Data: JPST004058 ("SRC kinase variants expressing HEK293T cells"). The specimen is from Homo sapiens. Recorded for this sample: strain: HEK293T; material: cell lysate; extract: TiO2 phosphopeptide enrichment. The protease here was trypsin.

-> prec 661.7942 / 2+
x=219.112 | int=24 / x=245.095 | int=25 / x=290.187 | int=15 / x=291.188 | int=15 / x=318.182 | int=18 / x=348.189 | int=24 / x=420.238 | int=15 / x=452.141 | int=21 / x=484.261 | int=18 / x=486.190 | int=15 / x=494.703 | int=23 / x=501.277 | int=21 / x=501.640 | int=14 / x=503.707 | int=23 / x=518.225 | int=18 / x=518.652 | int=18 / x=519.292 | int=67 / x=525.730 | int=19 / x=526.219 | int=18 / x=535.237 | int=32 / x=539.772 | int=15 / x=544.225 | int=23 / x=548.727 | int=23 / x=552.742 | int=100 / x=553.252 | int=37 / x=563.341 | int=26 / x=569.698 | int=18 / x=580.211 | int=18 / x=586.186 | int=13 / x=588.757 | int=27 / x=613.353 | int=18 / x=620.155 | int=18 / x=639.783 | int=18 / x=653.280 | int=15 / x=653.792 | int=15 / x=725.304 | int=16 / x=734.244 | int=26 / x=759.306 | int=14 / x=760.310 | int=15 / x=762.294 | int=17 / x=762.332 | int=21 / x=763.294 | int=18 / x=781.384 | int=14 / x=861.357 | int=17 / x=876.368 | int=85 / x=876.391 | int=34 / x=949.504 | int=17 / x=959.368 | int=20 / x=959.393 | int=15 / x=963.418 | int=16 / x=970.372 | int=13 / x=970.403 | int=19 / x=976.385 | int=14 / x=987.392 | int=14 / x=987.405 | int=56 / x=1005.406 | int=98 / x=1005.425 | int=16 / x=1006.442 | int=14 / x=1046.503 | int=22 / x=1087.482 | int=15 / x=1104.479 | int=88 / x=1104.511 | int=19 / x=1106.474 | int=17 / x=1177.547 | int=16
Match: AFVENY(+79.97)PQFK [0.99]
Modifications: phosphorylation on Y6
Elemental formula: C60H84N13O19P
Intensity explained: 37%
Bonds covered: 5 of 9
Protein: Vacuolar protein sorting-associated protein 45 (VPS45, Q9NRW7)
Protein positions: 313-322
Observed mass: 1321.574 Da
Interpreted peaks:
y4: 519.292
y5: 762.332
y6: 876.368
y7: 1005.406
y8: 1104.479
y8^2: 552.742
b2: 219.112
b3: 318.182
y7-H2O: 987.392
y7-NH3^2: 494.703
y8-NH3^2: 544.225
a3: 290.187
precursor-NH3^2: 653.280